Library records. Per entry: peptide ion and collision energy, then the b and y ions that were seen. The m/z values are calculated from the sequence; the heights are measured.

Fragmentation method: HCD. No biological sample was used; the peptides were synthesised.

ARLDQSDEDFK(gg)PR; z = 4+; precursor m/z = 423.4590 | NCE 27
1030.444 / 3 [b9]; 905.448 / 5 [y6]; 786.374 / 4 [b7]; 776.405 / 16 [y5]; 671.347 / 2 [b6]; 661.378 / 17 [y4]
584.315 / 15 [b5]; 554.257 / 3 [y8^2+]; 514.310 / 22 [y3]; 510.741 / 3 [y7^2+]; 506.239 / 1 [b12^3+]; 456.257 / 39 [b4]
453.227 / 2 [y6^2+]; 388.706 / 3 [y5^2+]; 341.230 / 6 [b3]; 331.193 / 6 [y4^2+]; 292.661 / 3 [b5^2+]; 272.172 / 100 [y2]
257.658 / 3 [y3^2+]; 228.632 / 5 [b4^2+]; 228.146 / 13 [b2]; 175.119 / 10 [y1]; 136.589 / 6 [y2^2+]

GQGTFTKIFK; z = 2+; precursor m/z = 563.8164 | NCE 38
980.520 / 2 [b9]; 941.545 / 47 [y8]; 884.524 / 14 [y7]; 833.452 / 8 [b8]; 783.476 / 37 [y6]; 720.367 / 2 [b7]
636.408 / 52 [y5]; 592.273 / 2 [b6]; 535.360 / 31 [y4]; 491.225 / 2 [b5]; 471.276 / 4 [y8^2+]; 442.766 / 2 [y7^2+]
407.265 / 41 [y3]; 392.242 / 9 [y6^2+]; 344.156 / 5 [b4]; 294.181 / 92 [y2]; 243.109 / 27 [b3]; 186.087 / 100 [b2]
147.113 / 92 [y1]

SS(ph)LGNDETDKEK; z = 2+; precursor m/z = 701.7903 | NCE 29
1035.459 / 100 [y9]; 978.437 / 26 [y8]; 864.395 / 24 [y7]; 749.368 / 33 [y6]; 658.274 / 6 [y11^2+]; 620.325 / 21 [y5]
574.775 / 55 [y10^2+]; 519.277 / 15 [y4]; 518.233 / 23 [y9^2+]; 489.722 / 6 [y8^2+]; 404.250 / 29 [y3]; 276.155 / 17 [y2]
255.038 / 4 [b2]; 147.113 / 25 [y1]

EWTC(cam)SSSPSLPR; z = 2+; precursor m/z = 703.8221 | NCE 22
1135.472 / 8 [b10]; 1091.515 / 62 [y10]; 990.467 / 48 [y9]; 838.304 / 8 [b7]; 830.437 / 59 [y8]; 751.272 / 4 [b6]
743.405 / 48 [y7]; 664.240 / 6 [b5]; 656.373 / 47 [y6]; 639.301 / 9 [y11^2+]; 577.208 / 6 [b4]; 569.341 / 100 [y5]
546.261 / 48 [y10^2+]; 495.737 / 16 [y9^2+]; 472.288 / 5 [y4]; 417.177 / 13 [b3]; 385.256 / 7 [y3]; 316.129 / 28 [b2]
272.172 / 90 [y2]; 175.119 / 3 [y1]

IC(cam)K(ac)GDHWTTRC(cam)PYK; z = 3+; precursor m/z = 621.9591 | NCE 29
1111.535 / 9 [y8]; 925.456 / 12 [y7]; 875.893 / 98 [y13^2+]; 859.382 / 6 [b13^2+]; 824.408 / 3 [y6]; 795.878 / 100 [y12^2+]
753.335 / 3 [b6]; 723.361 / 3 [y5]; 710.825 / 38 [y11^2+]; 682.314 / 6 [y10^2+]; 624.801 / 27 [y9^2+]; 616.276 / 12 [b5]
567.260 / 3 [y4]; 556.271 / 3 [y8^2+]; 463.232 / 1 [y7^2+]; 444.228 / 9 [b3]; 407.229 / 5 [y3]; 274.122 / 13 [b2]
147.113 / 10 [y1]

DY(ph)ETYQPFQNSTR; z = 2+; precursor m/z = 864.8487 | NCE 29
1370.634 / 4 [y11]; 1241.591 / 12 [y10]; 1140.543 / 15 [y9]; 977.480 / 31 [y8]; 880.276 / 4 [b6]; 849.421 / 100 [y7]
752.369 / 3 [y6]; 752.217 / 5 [b5]; 605.300 / 4 [y5]; 589.154 / 14 [b4]; 488.106 / 22 [b3]; 477.242 / 6 [y4]
363.199 / 3 [y3]; 359.064 / 14 [b2]; 175.119 / 3 [y1]